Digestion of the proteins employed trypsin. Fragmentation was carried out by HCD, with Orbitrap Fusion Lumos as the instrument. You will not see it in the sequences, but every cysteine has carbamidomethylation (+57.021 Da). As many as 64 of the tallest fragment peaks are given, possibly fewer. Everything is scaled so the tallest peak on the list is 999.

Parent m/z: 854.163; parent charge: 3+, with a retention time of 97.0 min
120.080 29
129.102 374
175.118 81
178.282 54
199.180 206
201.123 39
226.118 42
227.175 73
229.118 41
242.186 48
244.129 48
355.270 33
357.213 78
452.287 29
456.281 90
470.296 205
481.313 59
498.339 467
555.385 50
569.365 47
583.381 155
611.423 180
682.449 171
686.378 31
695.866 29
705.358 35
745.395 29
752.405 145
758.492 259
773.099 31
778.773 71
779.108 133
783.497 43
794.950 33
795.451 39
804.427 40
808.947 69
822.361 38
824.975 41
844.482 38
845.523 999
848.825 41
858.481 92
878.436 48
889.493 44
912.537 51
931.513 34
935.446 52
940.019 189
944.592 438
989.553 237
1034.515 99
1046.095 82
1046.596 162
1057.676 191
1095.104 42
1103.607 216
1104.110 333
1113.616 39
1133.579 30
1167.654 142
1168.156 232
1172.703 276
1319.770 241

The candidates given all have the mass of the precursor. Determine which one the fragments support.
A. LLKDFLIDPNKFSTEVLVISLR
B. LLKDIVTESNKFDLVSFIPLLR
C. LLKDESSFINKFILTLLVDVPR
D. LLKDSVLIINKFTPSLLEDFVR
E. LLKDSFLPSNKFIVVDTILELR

Option B, LLKDIVTESNKFDLVSFIPLLR.

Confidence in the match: 99%
Ions assigned: {"y1": 175.118, "y4": 498.339, "y5": 611.423, "y6": 758.492, "y7": 845.523, "y8": 944.592, "y9": 1057.676, "y10": 1172.703, "y11": 1319.770, "y14 2+": 824.975, "y15 2+": 889.493, "y16 2+": 940.019, "y17 2+": 989.553, "y18 2+": 1046.095, "y19 2+": 1103.607, "y20 2+": 1167.654, "y20 3+": 778.773, "b2": 227.175, "b3": 355.270, "b4": 470.296, "b5": 583.381, "b6": 682.449, "b7": 783.497, "b8": 912.537, "b10": 1113.616, "b13 2+": 752.405, "b14 2+": 808.947, "b15 2+": 858.481, "y4-NH3": 481.313, "y16-NH3 2+": 931.513, "y19-NH3 2+": 1095.104, "b4-H2O": 452.287, "b12-NH3 2+": 686.378, "a2": 199.180, "a5": 555.385, "internal VT": 201.123, "internal DI": 229.118, "internal LK": 242.186, "internal KD": 244.129, "internal LKD": 357.213, "internal KDIV": 456.281, "immonium F": 120.080, "y20 3+ isotope": 779.108, "y18 2+ isotope": 1046.596, "y19 2+ isotope": 1104.110, "y20 2+ isotope": 1168.156}